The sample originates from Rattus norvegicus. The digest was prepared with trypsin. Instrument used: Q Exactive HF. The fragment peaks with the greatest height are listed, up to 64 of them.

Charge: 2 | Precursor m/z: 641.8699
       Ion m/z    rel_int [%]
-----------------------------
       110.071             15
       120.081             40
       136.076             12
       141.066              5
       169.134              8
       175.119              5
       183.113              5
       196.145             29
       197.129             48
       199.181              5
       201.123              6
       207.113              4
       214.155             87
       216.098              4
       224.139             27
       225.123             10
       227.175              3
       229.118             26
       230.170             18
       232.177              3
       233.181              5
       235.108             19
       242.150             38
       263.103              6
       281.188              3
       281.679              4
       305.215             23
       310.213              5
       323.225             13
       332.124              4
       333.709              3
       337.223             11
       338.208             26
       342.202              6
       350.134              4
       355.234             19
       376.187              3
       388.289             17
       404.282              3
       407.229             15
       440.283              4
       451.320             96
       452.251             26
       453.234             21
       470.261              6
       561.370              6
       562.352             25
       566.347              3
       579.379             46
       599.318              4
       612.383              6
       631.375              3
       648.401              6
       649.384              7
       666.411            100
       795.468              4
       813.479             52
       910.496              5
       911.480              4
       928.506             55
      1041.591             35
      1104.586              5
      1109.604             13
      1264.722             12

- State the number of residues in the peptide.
  A total of 8 residues.

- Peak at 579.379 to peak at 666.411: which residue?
  With a residue mass of 87.032, serine (S) matches the gap of 87.032.

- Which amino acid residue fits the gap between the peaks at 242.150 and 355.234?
  Taking the difference yields 113.084, in agreement with leucine or isoleucine (L/I), residue mass 113.084.

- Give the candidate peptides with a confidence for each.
  - QLLDFSQK[TMTpro] [near certain]

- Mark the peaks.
  451.320 y1 | 579.379 y2 | 666.411 y3 | 813.479 y4 | 928.506 y5 | 1041.591 y6 | 242.150 b2 | 355.234 b3 | 470.261 b4 | 561.370 y2-H2O | 562.352 y2-NH3 | 648.401 y3-H2O | 649.384 y3-NH3 | 795.468 y4-H2O | 910.496 y5-H2O | 911.480 y5-NH3 | 224.139 b2-H2O | 225.123 b2-NH3 | 337.223 b3-H2O | 338.208 b3-NH3 | 452.251 b4-H2O | 453.234 b4-NH3 | 599.318 b5-H2O | 214.155 a2 | 199.181 LL-CO internal | 201.123 LD-CO internal | 207.113 FS-CO internal | 216.098 SQ internal | 227.175 LL internal | 229.118 LD internal | 235.108 FS internal | 263.103 DF internal | 332.124 DFS-H2O internal | 342.202 LLD internal | 350.134 DFS internal | 376.187 LDF internal | 120.081 imm F | 305.215 intact tag

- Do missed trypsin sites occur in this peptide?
  Count: 0.

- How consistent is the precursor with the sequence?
  Compared with the calculated m/z (641.8699), the error amounts to -0.1 ppm.